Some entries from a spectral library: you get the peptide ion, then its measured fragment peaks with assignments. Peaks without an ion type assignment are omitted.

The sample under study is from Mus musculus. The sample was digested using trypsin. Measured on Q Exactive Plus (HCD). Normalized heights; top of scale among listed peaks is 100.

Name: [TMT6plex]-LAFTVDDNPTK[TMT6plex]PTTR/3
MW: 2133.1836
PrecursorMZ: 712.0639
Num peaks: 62
112.087 4 imm. R-NH3
120.081 9 imm. F
158.092 4 y1-NH3+
171.112 4 int. PT-CO
173.128 4 int. TV-CO
175.118 27 y1+
181.096 2 int. PT-H2O
191.117 4 int. AF-CO
199.107 4 int. PT
201.123 4 int. TV
219.112 4 int. AF
230.169 100 tag ion
249.123 2 int. FT
259.139 3 y2-NH3+
276.166 4 y2+
315.258 20 a1+
316.149 2 int. TVD
320.160 3 int. AFT
343.253 36 b1+
386.295 6 a2+
414.290 33 b2+
416.265 3 y5++
457.238 10 y4-NH3+
459.312 3 int. TK[TMT6plex]
474.266 30 y4+
506.805 3 y7-NH3++
515.315 31 y7++
533.363 5 a3+
556.365 8 int. PTK[TMT6plex]
561.358 24 b3+
563.331 3 y8-H2O++
563.825 8 y8-NH3++
572.336 61 y8++
629.849 17 y9++
630.350 18 y9++ 13C
634.411 3 a4+
644.393 6 b4-H2O+
662.405 23 b4+
670.406 3 int. NPTK[TMT6plex]
687.360 3 y10++
706.062 4 precursor-H2O+++
706.395 14 precursor-NH3+++
743.463 3 b5-H2O+
761.473 7 b5+
787.422 3 y12++
814.495 3 y5-NH3+
830.964 4 b11++
860.949 2 y13++
861.454 3 y13++ 13C
876.499 16 b6+
887.962 2 y14-NH3++
896.470 5 y14++
932.570 4 y6+
973.517 2 b7-H2O+
991.527 29 b7+
1012.598 3 y7-NH3+
1029.620 10 y7+
1088.538 3 b8-NH3+
1105.566 8 b8+
1143.661 5 y8+
1258.686 2 y9+
1259.683 2 y9+ 13C
Posterior probability: 0.99

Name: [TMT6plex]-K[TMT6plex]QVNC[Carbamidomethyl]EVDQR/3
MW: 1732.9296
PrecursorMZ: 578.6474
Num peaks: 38
101.071 2 imm. Q
112.087 3 imm. R-NH3
133.042 2 imm. C(cam)
157.108 3 y1-H2O+
158.092 3 y1-NH3+
175.118 15 y1+
230.169 22 tag ion
244.092 1 int. DQ
275.079 1 int. NC[Carbamidomethyl]
285.165 6 y2-H2O+
286.149 12 y2-NH3+
290.079 1 int. C[Carbamidomethyl]E
294.216 6 b1++
303.176 100 y2+
358.245 12 b2++
401.176 1 y3-NH3+
404.122 1 int. NC[Carbamidomethyl]E
407.779 5 b3++
418.202 2 y3+
464.800 7 b4++
517.270 2 y4+
544.816 6 b5++
572.973 3 precursor-NH3+++
587.424 2 b1+
600.825 1 b6-NH3++
601.323 1 b6-NH3++ 13C
609.336 16 b6++
646.311 1 y5+
658.870 5 b7++
707.377 1 b8-H2O++
707.869 3 b8-NH3++
715.481 1 b2+
716.383 42 b8++
806.341 1 y6+
814.547 1 b3+
920.385 2 y7+
928.593 1 b4+
1147.505 1 y9+
Posterior probability: 0.99

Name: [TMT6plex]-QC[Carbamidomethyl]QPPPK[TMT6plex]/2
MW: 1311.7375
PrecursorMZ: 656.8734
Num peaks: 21
101.071 2 imm. Q
167.118 2 int. PP-CO
195.112 6 int. PP
230.169 99 tag ion
289.095 6 int. C[Carbamidomethyl]Q
330.233 22 a1+
334.220 3 y4++
358.227 39 b1+
376.274 37 y1+
473.327 49 y2+
490.264 17 a2+
518.258 41 b2+
552.371 2 y3-H2O+
570.379 49 y3+
618.321 38 a3+
646.316 68 b3+
648.360 13 precursor-NH3++
667.432 100 y4+
743.368 8 b4+
778.463 7 y5-NH3+
955.516 3 y6+
Posterior probability: 0.98

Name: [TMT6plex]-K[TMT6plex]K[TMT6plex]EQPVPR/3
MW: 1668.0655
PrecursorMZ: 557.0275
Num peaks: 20
112.087 9 imm. R-NH3
157.108 6 y1-H2O+
158.092 24 y1-NH3+
175.118 98 y1+
230.169 100 tag ion
254.160 5 y2-H2O+
255.144 75 y2-NH3+
272.171 57 y2+
294.217 6 b1++
468.293 30 y4+
472.846 6 b2++
537.367 59 b3++
541.827 7 y7++
551.023 7 precursor-H2O+++
551.353 43 precursor-NH3+++
579.326 8 y5-NH3+
596.349 36 y5+
601.396 73 b4++
649.921 8 b5++
699.455 54 b6++
Posterior probability: 0.99

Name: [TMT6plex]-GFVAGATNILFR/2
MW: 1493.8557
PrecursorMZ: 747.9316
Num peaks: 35
112.087 6 imm. R-NH3
120.081 30 imm. F
158.092 11 y1-NH3+
175.118 65 y1+
200.139 4 int. NI-CO
216.097 8 int. TN
228.134 2 int. NI
230.169 100 tag ion
233.164 6 int. LF-CO
259.195 10 a1+
261.159 4 int. LF
287.190 30 b1+
305.160 14 y2-NH3+
322.186 7 y2+
406.264 27 a2+
418.242 7 y3-NH3+
434.258 35 b2+
505.332 9 a3+
533.327 24 b3+
604.364 16 b4+
645.370 5 y5-NH3+
661.385 17 b5+
704.428 2 a6+
732.420 18 b6+
738.928 2 precursor-H2O++
815.457 5 b7-H2O+
833.469 11 b7+
891.500 10 y8+
919.514 5 a8+
947.508 32 b8+
962.536 24 y9+
1060.593 11 b9+
1061.605 15 y10+
1173.675 5 b10+
1208.672 6 y11+
Posterior probability: 0.99